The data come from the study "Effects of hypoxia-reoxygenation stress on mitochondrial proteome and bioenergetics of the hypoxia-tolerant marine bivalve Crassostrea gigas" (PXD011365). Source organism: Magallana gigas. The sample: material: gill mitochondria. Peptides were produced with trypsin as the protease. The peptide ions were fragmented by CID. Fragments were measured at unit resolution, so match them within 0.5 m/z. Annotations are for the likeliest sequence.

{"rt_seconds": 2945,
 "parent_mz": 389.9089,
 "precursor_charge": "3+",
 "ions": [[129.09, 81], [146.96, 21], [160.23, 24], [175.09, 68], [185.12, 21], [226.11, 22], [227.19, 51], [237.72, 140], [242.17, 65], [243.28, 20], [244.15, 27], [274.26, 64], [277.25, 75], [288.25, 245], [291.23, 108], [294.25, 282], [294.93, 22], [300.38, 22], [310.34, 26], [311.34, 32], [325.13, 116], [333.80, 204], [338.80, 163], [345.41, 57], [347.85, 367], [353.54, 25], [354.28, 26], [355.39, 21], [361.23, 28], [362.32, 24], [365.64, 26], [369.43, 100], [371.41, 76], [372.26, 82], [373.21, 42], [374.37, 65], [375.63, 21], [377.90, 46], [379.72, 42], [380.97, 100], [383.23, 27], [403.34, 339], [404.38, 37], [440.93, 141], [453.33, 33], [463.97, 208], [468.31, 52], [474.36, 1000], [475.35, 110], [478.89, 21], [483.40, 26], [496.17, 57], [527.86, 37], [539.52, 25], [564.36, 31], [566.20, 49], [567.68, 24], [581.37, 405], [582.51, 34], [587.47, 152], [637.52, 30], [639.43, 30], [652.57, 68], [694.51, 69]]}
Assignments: y1 +R at 175.09 | y2 +L at 288.25 | y3 +D at 403.34 | y4 +A at 474.36 | y4++ at 237.72 | y5 +L at 587.47 | y5++ at 294.25 | y8++ +PEI at 463.97 | b2 +LK at 242.17 | b4 +PE at 468.31 | b5 +I at 581.37 | b5++ at 291.23 | b6 +L at 694.51 | b6++ at 347.85 | b8++ +AD at 440.93 | b6-H2O++ at 338.80 | y3 isotope at 404.38 | y4 isotope at 475.35 | b5 isotope at 582.51
Suggested sequence: LKPEILADLR - confident, 99%
Explained intensity: 66%; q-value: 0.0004; Observed mass: 1166.705 Da